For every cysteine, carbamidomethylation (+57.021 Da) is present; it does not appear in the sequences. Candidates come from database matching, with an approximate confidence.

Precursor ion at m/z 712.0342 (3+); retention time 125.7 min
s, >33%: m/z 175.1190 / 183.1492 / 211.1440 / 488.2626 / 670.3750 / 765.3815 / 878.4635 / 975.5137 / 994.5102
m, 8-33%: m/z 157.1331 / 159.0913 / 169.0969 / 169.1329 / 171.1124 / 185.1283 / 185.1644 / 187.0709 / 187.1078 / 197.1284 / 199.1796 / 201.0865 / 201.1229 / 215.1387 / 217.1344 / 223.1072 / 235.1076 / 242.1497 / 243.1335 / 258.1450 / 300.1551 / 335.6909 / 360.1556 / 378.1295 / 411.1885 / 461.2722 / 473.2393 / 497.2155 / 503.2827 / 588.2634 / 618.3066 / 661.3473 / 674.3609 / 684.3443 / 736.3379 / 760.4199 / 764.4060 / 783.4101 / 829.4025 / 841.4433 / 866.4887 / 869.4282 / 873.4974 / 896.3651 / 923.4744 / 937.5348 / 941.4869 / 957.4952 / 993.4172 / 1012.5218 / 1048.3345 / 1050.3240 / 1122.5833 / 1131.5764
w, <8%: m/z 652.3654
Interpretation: ALTFHNVGTAFPLFDDLQK
P(correct): 99%
Other possibilities: -
Modified residues: none
Molecular formula: C100H148N24O28
Calculated monoisotopic mass: 2133.0895 Da
Mass error: -4.1 ppm
Cleavages seen: 11 of 18
Protein's organism: Ruegeria pomeroyi
Measured neutral mass: 2133.081 Da
Fragment assignments: y8 975.51, y6 765.38, y8++ 488.26, y7 878.46, b18++ 994.51, b9 941.49, a2 157.13, b10 1012.52, b7 783.41, b6 684.34, b2 185.13, internal PLFDD 588.26, internal PLFD 473.24, b9-H2O 923.47, y2-NH3 258.15, y9 1122.58, internal FDD 378.13, y8-H2O 957.50, y4 503.28, y5 618.31

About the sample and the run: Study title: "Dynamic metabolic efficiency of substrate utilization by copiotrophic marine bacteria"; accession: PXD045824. Species in the dataset: Alteromonas macleodii and Ruegeria pomeroyi DSS-3. The enzyme used for digestion was trypsin. The experiment used Orbitrap Fusion as its mass spectrometer.